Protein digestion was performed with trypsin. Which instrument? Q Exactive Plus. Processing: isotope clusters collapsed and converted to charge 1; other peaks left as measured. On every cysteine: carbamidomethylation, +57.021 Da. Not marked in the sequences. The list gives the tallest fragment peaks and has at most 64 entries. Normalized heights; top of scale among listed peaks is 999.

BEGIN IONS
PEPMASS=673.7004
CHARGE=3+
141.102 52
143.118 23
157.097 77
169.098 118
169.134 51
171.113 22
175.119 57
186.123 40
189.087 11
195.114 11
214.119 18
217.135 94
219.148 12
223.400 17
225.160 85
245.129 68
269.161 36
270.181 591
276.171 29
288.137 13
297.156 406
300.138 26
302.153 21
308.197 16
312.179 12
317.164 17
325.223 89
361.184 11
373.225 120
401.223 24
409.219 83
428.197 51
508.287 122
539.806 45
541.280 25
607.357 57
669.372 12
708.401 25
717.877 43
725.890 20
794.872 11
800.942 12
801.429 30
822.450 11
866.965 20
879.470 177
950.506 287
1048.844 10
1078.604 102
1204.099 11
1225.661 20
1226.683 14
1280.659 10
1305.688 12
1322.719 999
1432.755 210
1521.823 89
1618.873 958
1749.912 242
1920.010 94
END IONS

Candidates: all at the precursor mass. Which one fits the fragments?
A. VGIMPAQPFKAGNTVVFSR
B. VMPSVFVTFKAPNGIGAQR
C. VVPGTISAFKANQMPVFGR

Which one? A, VGIMPAQPFKAGNTVVFSR. Matched b and y fragment ions: 20 for A, 2 for B and 2 for C.

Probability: 0.99
Interpreted peaks:
m/z 141.102: int(PA-CO)
m/z 143.118: int(GI-CO)
m/z 157.097: b2
m/z 169.098: int(PA)
m/z 171.113: int(GI)
m/z 175.119: y1
m/z 245.129: y2-NH3
m/z 270.181: b3
m/z 276.171: int(FK)
m/z 297.156: int(PAQ)
m/z 300.138: int(MPA)
m/z 302.153: int(GIM)
m/z 373.225: a4
m/z 401.223: b4
m/z 409.219: y3
m/z 428.197: int(MPAQ)
m/z 508.287: y4
m/z 539.806: y10^2
m/z 541.280: int(PAQPF)
m/z 607.357: y5
m/z 669.372: int(PAQPFK)
m/z 708.401: y6
m/z 725.890: y13^2
m/z 800.942: y15-H2O^2
m/z 801.429: y15-NH3^2
m/z 822.450: y7
m/z 879.470: y8
m/z 950.506: y9
m/z 1078.604: y10
m/z 1225.661: y11
m/z 1305.688: y12-NH3
m/z 1322.719: y12
m/z 1432.755: y13-H2O
m/z 1521.823: y14
m/z 1618.873: y15
m/z 1749.912: y16
m/z 1920.010: y18